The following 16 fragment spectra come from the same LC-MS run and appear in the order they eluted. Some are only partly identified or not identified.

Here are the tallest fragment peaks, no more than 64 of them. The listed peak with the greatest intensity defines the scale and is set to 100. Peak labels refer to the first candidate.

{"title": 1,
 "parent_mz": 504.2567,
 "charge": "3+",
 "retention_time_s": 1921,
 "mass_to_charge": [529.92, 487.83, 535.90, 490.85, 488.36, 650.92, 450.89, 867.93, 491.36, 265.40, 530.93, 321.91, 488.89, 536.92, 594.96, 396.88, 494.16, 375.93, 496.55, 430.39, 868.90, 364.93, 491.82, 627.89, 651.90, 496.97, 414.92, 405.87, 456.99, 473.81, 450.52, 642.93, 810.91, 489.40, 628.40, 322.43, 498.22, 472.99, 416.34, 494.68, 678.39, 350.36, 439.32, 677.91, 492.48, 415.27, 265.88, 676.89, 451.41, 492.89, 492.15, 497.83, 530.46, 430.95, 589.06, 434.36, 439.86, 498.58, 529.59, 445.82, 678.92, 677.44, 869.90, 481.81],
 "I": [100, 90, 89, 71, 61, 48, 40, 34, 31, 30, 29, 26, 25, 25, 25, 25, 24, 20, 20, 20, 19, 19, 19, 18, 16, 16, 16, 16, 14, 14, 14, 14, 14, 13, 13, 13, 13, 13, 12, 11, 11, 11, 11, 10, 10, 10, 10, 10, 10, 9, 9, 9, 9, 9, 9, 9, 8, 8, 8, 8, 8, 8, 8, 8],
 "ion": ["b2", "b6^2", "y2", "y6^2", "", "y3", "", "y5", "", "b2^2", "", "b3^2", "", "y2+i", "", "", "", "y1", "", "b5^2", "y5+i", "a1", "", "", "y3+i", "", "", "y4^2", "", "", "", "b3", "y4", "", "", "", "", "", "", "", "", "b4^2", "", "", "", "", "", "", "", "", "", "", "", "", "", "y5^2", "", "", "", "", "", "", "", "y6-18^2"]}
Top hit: (tmt)-YHLGC(cam)N(deam)C(cam)K(tmt)
Confidence: 90%
Modifications: a TMT 6/10/11-plex tag on the N-terminus, carbamidomethylation on C5, deamidation on N6, carbamidomethylation on C7 and a TMT 6/10/11-plex tag on K8; Elemental formula: C59[13C]8H105N15[15N]2O18S2

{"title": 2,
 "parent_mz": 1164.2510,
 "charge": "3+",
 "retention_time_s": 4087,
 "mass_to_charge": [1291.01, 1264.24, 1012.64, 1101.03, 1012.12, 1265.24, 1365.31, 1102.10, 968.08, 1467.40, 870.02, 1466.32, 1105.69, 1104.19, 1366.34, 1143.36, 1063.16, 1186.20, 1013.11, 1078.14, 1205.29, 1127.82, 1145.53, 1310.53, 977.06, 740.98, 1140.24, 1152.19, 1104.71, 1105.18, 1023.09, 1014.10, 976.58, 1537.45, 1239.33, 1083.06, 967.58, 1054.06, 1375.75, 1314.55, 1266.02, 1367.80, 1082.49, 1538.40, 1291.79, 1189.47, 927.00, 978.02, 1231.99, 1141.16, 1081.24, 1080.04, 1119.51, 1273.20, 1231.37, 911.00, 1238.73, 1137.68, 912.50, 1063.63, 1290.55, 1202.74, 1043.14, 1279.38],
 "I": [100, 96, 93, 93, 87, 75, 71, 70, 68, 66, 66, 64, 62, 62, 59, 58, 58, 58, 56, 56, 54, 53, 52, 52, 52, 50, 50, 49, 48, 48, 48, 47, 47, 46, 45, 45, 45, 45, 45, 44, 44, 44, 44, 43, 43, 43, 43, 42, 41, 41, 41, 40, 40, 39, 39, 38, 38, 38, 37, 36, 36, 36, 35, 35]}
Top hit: unassigned

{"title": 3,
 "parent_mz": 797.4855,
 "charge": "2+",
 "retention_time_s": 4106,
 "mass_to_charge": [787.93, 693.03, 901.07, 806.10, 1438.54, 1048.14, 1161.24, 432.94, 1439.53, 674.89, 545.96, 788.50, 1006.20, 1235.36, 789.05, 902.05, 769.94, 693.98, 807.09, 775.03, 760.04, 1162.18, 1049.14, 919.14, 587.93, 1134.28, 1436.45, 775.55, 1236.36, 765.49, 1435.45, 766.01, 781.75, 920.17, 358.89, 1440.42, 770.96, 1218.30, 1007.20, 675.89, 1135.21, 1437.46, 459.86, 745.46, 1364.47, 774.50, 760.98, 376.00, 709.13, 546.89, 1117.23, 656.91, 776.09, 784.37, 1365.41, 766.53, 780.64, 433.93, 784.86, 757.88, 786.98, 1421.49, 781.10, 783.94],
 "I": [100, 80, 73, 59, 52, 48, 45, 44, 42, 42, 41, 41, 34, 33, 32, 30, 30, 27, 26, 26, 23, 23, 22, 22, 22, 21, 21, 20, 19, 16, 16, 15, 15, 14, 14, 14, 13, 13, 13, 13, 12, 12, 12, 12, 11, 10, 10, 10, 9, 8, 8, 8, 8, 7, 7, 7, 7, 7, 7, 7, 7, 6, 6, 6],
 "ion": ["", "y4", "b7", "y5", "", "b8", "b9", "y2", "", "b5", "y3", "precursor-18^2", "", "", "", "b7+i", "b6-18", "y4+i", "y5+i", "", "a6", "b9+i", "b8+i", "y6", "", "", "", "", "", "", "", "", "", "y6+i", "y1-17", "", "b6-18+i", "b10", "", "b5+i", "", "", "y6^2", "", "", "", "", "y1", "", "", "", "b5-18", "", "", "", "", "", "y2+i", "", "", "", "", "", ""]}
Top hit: (tmt)-TDTGALLFIGK(tmt)
Confidence: 99%
Modifications: a TMT 6/10/11-plex tag on the N-terminus and a TMT 6/10/11-plex tag on K11; Elemental formula: C68[13C]8H126N14[15N]2O20; Termini: one end was not made by the enzyme

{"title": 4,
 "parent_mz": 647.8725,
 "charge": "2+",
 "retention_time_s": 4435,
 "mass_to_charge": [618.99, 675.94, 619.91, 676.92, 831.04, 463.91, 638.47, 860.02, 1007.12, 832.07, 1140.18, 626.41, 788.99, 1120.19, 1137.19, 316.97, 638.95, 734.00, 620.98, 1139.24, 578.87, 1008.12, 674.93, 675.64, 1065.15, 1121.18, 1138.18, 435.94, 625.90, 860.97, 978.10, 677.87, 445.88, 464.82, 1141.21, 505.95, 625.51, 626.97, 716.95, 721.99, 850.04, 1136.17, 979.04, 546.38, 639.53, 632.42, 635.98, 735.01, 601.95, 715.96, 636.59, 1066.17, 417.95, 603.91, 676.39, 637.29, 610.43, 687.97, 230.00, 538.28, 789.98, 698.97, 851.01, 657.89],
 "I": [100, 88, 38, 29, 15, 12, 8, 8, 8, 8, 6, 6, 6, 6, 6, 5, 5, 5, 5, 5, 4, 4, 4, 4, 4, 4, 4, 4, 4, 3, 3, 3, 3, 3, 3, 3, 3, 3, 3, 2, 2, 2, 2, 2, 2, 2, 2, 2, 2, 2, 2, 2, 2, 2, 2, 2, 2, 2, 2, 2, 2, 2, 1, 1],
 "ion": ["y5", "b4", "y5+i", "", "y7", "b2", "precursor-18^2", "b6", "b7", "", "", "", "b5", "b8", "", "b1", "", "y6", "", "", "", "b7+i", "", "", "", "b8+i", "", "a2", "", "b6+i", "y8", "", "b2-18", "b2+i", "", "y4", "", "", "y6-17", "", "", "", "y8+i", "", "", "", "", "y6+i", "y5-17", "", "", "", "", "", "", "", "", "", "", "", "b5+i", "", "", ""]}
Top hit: (tmt)-SFPN(deam)LAFIR
Confidence: 99%
Modifications: a TMT 6/10/11-plex tag on the N-terminus and deamidation on N4; Elemental formula: C59[13C]4H96N13[15N]O15

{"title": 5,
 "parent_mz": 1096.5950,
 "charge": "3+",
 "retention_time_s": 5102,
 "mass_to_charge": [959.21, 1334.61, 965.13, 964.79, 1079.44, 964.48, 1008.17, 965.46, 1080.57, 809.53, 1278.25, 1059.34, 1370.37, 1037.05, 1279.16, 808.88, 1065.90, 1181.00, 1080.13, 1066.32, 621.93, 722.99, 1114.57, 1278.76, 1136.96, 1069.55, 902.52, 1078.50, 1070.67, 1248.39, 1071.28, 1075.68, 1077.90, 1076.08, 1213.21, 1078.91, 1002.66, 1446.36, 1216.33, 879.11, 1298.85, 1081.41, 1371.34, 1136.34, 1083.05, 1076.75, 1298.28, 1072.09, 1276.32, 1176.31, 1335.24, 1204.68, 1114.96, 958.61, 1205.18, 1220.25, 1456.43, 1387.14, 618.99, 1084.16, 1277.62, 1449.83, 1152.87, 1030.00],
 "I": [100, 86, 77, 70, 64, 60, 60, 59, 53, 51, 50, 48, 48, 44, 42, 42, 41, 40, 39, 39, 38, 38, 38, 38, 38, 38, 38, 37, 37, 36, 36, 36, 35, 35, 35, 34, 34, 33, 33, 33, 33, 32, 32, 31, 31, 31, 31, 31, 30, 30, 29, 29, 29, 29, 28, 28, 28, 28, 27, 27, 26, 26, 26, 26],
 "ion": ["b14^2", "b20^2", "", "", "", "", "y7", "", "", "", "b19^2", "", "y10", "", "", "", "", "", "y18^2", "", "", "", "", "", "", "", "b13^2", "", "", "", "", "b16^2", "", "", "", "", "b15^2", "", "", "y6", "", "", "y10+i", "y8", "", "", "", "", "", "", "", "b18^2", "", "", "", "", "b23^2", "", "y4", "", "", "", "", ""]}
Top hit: (tmt)-K(tmt)LISEVDSDGDGEISFQEFLTAAK(tmt) with an M+1 precursor
Confidence: 99%
Modifications: a TMT 6/10/11-plex tag on the N-terminus, a TMT 6/10/11-plex tag on K1 and a TMT 6/10/11-plex tag on K24; Elemental formula: C138[13C]12H239N30[15N]3O48

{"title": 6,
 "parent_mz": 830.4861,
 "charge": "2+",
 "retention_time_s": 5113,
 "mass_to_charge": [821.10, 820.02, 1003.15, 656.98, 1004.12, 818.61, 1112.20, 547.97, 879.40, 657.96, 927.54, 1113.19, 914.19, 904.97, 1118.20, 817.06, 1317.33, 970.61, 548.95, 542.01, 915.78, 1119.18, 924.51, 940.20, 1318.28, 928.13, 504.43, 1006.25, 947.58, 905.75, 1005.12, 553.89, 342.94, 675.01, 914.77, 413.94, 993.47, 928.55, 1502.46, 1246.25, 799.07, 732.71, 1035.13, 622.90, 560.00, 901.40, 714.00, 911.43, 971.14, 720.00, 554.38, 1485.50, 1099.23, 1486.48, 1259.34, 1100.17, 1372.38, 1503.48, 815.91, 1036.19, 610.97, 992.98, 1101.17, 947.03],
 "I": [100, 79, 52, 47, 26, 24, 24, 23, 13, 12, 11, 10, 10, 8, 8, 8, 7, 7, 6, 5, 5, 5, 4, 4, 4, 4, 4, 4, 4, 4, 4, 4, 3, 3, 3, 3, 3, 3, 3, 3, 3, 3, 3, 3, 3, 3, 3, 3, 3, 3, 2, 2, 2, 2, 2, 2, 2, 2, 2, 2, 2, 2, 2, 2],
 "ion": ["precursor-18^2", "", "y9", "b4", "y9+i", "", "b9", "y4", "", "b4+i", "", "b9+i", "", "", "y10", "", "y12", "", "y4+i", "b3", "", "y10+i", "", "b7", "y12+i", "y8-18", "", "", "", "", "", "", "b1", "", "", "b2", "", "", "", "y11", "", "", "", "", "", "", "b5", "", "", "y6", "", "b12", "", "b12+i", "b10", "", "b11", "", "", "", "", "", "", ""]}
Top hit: (tmt)-IAQN(deam)GILGDFIIR
Confidence: 99%
Modifications: a TMT 6/10/11-plex tag on the N-terminus and deamidation on N4; Elemental formula: C73[13C]4H127N18[15N]O21

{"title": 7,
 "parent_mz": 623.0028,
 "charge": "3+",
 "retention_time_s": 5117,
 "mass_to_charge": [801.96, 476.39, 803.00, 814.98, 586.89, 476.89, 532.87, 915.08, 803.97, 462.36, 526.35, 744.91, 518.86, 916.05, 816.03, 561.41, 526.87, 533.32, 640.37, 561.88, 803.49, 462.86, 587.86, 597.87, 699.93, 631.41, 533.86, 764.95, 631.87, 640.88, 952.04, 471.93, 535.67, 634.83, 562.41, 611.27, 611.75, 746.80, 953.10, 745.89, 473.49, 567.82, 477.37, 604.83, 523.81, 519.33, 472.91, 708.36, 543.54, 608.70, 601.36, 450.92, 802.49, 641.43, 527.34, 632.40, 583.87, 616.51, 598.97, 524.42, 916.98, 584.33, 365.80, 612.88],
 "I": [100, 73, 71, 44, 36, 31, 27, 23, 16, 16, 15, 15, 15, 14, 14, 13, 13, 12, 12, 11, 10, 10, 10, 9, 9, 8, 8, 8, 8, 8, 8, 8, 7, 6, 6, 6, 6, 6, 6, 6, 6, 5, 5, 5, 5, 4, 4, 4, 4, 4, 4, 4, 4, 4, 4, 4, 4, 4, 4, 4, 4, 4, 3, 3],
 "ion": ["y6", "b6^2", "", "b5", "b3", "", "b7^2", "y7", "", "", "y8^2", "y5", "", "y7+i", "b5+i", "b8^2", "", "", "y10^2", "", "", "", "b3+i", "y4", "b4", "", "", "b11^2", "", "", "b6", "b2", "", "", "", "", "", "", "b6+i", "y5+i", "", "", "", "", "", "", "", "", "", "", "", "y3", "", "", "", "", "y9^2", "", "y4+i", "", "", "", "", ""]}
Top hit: (tmt)-IEN(deam)IDHLGFFIYR
Confidence: 95%
Modifications: a TMT 6/10/11-plex tag on the N-terminus and deamidation on N3; Elemental formula: C86[13C]4H132N19[15N]O23

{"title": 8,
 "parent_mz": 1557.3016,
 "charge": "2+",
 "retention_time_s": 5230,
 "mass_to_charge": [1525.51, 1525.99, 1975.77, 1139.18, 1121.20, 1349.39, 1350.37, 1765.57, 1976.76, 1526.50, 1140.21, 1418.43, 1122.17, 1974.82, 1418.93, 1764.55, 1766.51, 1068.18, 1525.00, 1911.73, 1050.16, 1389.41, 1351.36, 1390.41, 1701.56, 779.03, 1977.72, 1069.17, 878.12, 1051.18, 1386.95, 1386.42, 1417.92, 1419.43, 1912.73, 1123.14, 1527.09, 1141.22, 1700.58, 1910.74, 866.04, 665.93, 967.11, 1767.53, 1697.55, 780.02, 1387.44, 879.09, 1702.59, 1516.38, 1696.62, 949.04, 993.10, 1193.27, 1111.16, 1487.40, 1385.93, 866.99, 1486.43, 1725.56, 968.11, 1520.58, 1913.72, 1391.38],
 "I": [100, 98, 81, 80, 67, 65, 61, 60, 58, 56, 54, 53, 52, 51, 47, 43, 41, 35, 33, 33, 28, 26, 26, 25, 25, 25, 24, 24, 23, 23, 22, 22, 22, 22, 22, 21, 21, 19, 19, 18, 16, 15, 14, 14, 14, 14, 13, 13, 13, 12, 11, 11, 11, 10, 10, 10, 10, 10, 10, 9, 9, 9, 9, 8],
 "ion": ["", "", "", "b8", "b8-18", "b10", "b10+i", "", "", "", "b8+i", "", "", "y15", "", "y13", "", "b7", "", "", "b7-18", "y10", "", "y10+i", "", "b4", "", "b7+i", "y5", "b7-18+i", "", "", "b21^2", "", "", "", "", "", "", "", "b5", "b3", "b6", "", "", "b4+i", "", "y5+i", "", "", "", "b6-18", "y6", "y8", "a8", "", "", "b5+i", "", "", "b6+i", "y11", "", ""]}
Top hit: (tmt)-SYWLSTTAPLPM(ox)MPVAEDEIK(tmt)PY
Confidence: 45%
Not ruled out: (tmt)-SYWLSTTAPLPMM(ox)PVAEDEIK(tmt)PY (confidence 40%); (tmt)-SYWLSTTAPLP(ox)MMPVAEDEIK(tmt)PY (confidence 10%)
Same sequence; the site is what is uncertain.

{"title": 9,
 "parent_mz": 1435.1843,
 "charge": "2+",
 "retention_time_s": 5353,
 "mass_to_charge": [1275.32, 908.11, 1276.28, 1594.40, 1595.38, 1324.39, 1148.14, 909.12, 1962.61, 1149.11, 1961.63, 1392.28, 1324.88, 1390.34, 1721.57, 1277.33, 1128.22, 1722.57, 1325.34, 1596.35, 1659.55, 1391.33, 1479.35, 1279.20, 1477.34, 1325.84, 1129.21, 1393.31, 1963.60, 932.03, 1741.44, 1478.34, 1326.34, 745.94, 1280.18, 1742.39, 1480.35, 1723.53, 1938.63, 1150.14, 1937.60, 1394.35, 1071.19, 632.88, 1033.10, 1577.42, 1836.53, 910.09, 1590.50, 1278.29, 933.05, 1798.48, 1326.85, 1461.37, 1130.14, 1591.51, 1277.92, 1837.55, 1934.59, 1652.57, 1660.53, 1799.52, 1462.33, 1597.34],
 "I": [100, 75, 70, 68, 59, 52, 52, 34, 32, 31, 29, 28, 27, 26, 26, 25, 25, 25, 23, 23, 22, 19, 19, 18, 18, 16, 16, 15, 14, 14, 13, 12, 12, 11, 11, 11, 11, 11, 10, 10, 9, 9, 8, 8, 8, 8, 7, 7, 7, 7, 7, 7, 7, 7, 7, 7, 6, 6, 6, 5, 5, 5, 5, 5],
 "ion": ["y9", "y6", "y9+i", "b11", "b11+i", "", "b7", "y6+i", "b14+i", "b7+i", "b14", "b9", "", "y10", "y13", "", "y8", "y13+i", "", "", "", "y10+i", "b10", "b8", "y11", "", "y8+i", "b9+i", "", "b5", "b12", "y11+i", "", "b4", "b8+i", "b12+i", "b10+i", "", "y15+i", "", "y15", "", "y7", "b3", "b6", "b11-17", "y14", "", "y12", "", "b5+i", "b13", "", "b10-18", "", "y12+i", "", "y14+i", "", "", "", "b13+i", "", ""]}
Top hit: (tmt)-NEC(cam)LWTDMLSN(deam)FGYPGYQSK(tmt)
Confidence: 98%
Modifications: a TMT 6/10/11-plex tag on the N-terminus, carbamidomethylation on C3, deamidation on N11 and a TMT 6/10/11-plex tag on K20; Elemental formula: C123[13C]8H191N27[15N]2O39S2

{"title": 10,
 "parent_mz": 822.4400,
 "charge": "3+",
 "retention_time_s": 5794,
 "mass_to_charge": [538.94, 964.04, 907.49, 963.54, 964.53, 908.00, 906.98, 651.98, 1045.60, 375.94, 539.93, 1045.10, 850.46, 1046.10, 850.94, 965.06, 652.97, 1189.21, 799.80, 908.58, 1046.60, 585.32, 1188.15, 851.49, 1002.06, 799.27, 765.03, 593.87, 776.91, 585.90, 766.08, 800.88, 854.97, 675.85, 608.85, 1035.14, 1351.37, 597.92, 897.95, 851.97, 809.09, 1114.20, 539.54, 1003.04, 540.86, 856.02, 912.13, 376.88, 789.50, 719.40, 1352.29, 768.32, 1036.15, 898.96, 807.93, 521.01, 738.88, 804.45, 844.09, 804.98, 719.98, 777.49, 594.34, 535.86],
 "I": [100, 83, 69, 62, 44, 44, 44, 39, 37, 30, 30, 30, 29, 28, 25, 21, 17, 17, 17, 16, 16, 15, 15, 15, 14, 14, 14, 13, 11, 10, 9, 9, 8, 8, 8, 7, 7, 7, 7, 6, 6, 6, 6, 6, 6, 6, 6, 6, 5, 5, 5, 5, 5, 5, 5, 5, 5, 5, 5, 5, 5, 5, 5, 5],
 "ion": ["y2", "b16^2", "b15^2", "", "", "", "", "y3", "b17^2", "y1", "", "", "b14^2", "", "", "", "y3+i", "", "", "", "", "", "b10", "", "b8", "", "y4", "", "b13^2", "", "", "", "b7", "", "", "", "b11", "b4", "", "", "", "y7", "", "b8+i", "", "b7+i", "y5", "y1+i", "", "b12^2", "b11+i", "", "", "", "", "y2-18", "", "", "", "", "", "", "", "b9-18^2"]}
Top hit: (tmt)-N(deam)GPVEGAFSVYSDFLLYK(tmt)
Confidence: 85%
Modifications: a TMT 6/10/11-plex tag on the N-terminus, deamidation on N1 and a TMT 6/10/11-plex tag on K18; Elemental formula: C111[13C]8H175N21[15N]2O33

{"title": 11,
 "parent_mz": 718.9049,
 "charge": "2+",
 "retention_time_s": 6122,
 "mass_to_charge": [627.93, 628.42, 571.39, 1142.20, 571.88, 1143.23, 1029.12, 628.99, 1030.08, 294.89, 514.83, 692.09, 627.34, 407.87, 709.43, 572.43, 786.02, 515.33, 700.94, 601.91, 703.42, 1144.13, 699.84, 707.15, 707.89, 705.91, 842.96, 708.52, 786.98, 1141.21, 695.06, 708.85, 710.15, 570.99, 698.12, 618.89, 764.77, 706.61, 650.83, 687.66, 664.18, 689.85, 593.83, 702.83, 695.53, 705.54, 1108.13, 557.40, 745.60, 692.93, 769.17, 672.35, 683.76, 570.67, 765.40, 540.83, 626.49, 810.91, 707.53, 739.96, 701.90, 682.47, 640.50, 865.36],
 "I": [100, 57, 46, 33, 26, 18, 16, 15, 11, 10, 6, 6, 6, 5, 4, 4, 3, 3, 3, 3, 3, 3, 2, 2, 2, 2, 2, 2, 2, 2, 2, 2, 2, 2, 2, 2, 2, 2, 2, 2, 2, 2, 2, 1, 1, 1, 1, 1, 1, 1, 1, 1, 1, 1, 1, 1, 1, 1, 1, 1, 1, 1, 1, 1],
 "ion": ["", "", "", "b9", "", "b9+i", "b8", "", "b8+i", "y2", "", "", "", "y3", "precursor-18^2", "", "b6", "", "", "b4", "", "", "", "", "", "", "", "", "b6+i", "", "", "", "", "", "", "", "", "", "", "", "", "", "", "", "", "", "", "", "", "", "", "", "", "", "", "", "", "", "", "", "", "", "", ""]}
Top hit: (tmt)-VTGDLAGWIIY
Confidence: 55%

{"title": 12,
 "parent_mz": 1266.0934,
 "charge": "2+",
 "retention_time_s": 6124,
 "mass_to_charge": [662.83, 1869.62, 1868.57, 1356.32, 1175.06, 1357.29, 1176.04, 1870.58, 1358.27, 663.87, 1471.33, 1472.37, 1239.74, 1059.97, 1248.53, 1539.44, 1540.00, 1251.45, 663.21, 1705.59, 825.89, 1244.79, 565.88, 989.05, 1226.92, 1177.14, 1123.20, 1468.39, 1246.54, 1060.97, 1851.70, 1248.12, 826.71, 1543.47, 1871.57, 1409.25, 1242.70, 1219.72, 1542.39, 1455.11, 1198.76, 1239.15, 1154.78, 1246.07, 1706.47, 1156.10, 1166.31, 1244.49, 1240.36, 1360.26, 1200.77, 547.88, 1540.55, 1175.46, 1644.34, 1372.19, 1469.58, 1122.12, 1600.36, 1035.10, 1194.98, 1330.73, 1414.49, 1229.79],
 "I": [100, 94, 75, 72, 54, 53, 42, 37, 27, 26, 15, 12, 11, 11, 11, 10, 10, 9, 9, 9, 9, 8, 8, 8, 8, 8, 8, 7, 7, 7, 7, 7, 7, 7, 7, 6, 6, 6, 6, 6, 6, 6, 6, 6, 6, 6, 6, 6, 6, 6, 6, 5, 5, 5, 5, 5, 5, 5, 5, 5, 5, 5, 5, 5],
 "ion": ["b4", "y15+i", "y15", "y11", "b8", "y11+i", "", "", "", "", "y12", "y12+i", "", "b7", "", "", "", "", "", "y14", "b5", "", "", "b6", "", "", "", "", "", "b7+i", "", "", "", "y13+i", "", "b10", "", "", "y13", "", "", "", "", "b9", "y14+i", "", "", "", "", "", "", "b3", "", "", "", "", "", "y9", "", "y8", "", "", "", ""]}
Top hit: (tmt)-GTC(cam)N(deam)YYAN(deam)AYSFWLATIER
Confidence: 98%
Modifications: a TMT 6/10/11-plex tag on the N-terminus, carbamidomethylation on C3, deamidation on N4 and deamidation on N8; Elemental formula: C113[13C]4H164N25[15N]O35S

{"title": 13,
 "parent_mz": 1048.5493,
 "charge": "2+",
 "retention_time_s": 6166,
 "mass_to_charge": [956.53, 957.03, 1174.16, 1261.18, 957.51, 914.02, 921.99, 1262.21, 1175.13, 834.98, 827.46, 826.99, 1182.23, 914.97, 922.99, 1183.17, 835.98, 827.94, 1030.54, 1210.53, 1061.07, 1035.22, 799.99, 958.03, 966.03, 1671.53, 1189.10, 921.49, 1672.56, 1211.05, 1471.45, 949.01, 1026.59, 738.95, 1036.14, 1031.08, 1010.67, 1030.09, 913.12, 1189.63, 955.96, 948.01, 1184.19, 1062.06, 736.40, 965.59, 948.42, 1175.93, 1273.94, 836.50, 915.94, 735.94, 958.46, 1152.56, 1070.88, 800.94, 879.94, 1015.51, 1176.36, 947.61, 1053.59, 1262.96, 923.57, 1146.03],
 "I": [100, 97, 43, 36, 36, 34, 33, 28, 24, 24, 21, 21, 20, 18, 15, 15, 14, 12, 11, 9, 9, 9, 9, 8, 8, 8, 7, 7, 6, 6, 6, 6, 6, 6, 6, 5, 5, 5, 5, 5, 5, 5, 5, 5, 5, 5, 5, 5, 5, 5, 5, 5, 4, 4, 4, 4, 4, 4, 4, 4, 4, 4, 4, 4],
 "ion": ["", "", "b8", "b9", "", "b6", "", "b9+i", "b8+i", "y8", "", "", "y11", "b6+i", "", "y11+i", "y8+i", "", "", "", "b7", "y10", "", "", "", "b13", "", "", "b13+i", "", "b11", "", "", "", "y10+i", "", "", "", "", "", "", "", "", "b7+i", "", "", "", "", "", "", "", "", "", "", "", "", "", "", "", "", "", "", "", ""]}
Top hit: (tmt)-NNNDNIFLSPLSISTAF
Confidence: 50%

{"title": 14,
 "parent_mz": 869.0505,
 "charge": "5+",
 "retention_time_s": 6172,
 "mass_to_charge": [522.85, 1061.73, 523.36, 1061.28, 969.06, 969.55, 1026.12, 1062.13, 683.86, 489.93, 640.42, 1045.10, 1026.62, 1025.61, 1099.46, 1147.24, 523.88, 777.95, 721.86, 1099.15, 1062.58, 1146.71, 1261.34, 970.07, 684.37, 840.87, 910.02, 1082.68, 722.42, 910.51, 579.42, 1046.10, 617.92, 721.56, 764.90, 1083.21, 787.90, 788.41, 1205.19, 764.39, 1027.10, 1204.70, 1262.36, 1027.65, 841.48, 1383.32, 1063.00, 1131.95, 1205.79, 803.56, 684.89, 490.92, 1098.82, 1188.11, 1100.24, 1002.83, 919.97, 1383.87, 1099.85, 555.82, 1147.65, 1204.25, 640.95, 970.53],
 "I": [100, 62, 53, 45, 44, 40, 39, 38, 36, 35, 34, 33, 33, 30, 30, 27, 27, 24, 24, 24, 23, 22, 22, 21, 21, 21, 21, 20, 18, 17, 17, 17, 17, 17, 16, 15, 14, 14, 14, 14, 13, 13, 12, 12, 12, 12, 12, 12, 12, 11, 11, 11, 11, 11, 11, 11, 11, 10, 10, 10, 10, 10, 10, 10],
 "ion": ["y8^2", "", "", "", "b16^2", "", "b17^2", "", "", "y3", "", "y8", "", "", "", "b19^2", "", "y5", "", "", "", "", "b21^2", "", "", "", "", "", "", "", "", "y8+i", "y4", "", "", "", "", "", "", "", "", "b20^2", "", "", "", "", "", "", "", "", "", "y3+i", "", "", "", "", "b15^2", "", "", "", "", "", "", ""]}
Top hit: (tmt)-ILC(cam)PGGEGFRPNPITVILEDIDEC(cam)QELPGLC(cam)QGGK(tmt) with an M+1 precursor
Confidence: 90%
Modifications: a TMT 6/10/11-plex tag on the N-terminus, carbamidomethylation on C3, carbamidomethylation on C24, carbamidomethylation on C31 and a TMT 6/10/11-plex tag on K35; Elemental formula: C183[13C]8H309N47[15N]2O59S3

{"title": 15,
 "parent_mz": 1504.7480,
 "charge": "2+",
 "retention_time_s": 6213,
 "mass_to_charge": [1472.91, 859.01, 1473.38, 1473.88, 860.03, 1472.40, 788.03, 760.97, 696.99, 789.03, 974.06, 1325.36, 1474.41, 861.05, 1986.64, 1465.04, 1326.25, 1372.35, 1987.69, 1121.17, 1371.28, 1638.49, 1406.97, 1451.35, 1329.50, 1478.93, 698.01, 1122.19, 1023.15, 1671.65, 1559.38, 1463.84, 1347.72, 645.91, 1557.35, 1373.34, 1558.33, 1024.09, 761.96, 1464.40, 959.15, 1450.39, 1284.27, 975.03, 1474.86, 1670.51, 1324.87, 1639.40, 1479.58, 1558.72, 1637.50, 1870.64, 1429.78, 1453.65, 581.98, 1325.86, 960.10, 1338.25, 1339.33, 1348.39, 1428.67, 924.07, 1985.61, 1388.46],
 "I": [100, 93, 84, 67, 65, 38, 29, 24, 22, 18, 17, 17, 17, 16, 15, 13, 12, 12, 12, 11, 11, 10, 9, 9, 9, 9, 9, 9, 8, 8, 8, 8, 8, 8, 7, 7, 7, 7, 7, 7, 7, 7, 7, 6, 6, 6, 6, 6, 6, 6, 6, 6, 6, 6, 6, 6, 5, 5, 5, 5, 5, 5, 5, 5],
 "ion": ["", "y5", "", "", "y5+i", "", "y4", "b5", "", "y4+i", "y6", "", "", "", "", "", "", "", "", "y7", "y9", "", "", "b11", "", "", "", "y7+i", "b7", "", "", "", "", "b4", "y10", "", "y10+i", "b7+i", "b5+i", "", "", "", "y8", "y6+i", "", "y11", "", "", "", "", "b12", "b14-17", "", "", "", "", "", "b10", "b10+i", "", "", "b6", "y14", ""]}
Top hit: (tmt)-M(ox)VAVN(deam)YVGEELWSYFN(deam)APWEK(tmt)
Confidence: 90%
Modifications: a TMT 6/10/11-plex tag on the N-terminus, oxidation on M1, deamidation on N5, deamidation on N16 and a TMT 6/10/11-plex tag on K21; Elemental formula: C136[13C]8H204N26[15N]2O40S

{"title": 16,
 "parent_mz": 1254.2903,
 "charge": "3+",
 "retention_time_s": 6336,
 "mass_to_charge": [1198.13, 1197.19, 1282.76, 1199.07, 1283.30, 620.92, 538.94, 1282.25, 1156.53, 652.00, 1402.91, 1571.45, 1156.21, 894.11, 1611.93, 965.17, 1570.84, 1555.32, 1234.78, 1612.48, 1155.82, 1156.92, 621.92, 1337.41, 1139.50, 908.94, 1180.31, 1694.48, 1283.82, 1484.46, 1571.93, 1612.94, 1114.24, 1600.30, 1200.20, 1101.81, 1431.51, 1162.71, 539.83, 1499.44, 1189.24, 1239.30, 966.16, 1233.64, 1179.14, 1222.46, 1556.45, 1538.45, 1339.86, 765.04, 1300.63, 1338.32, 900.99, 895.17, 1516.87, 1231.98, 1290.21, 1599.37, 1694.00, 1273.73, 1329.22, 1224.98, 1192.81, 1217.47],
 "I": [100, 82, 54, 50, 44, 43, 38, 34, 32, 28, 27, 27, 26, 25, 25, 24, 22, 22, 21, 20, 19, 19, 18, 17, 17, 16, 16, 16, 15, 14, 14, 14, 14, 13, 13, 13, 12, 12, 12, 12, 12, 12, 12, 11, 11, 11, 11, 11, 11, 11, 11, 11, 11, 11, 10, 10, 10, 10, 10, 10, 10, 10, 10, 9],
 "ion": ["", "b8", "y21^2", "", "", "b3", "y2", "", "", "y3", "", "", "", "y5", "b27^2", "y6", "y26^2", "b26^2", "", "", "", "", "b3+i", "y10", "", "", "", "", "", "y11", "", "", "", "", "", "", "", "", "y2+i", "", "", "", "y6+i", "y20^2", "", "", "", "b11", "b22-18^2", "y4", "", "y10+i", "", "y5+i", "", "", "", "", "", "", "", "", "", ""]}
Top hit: (tmt)-DLYPDSNYPPFC(cam)SGTGYIFSADVAELIYK(tmt)
Confidence: 90%
Modifications: a TMT 6/10/11-plex tag on the N-terminus, carbamidomethylation on C12 and a TMT 6/10/11-plex tag on K29; Elemental formula: C169[13C]8H256N34[15N]2O52S

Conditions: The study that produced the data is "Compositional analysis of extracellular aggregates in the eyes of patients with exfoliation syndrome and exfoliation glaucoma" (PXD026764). Derived from Homo sapiens. Sample details: material: lens capsule; fraction: 29% acetonitrile elution step. Enzymatic digestion was performed using trypsin. Measured on Orbitrap Fusion (CID). Fragments were measured at unit resolution, so match them within 0.5 m/z.